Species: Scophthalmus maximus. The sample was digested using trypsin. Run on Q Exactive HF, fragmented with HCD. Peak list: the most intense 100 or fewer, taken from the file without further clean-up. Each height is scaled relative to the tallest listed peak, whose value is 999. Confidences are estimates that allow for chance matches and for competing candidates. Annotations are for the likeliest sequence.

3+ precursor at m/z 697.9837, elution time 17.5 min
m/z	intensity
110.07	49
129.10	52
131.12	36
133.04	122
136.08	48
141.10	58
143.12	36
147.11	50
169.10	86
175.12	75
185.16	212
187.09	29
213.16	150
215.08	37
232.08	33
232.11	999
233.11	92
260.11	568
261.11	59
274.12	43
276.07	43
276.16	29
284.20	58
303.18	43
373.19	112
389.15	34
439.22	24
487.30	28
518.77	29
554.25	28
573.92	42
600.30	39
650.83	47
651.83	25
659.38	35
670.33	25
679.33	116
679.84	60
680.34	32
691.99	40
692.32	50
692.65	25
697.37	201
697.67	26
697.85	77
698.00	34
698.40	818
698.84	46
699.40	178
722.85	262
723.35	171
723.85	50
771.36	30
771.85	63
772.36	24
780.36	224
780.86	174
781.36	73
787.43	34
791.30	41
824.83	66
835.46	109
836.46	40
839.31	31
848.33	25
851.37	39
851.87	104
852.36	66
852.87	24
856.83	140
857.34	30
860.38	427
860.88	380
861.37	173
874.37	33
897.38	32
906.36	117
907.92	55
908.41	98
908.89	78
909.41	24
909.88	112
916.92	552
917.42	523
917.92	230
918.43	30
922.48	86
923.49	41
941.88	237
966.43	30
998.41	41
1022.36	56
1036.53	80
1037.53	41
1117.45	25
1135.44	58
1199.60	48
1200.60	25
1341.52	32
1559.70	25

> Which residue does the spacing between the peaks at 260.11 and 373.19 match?
The gap comes to 113.08. The residue that fits is leucine or isoleucine (L/I), residue mass 113.08.

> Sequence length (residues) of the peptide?
18 residues in total.

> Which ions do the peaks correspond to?
175.12 y1 +R | 303.18 y2 +Q | 487.30 y4 +AL | 835.46 y7 +HPN | 922.48 y8 +S | 1036.53 y9 +N | 518.77 y9 2+ | 1199.60 y10 +Y | 600.30 y10 2+ | 650.83 y11 2+ +T | 679.33 y12 2+ +G | 722.85 y13 2+ +S | 1559.70 y14 +D | 780.36 y14 2+ | 860.38 y15 2+ +C[Carbamidomethyl] | 573.92 y15 3+ | 916.92 y16 2+ +L | 260.11 b2 +C[Carbamidomethyl]V | 373.19 b3 +L | 670.33 y12-H2O 2+ | 771.36 y14-H2O 2+ | 771.85 y14-NH3 2+ | 851.37 y15-H2O 2+ | 851.87 y15-NH3 2+ | 907.92 y16-H2O 2+ | 908.41 y16-NH3 2+ | 133.04 a1 | 232.11 a2 | 185.16 internal-VL-CO | 213.16 internal-VL | 274.12 internal-LC[Carbamidomethyl] | 276.07 internal-C[Carbamidomethyl]D | 389.15 internal-LC[Carbamidomethyl]D | 110.07 imm. H | 136.08 imm. Y | 233.11 a2 13C | 261.11 b2 13C | 723.35 y13 2+ 13C | 723.85 y13 2+ 13C2 | 772.36 y14-NH3 2+ 13C | 780.86 y14 2+ 13C | 781.36 y14 2+ 13C2 | 836.46 y7 13C | 860.88 y15 2+ 13C | 861.37 y15 2+ 13C2 | 917.42 y16 2+ 13C | 917.92 y16 2+ 13C2 | 923.49 y8 13C | 1037.53 y9 13C | 1200.60 y10 13C

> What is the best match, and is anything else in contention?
{"C[Carbamidomethyl]VLC[Carbamidomethyl]DSGTYNSHPNALQR": 0.99}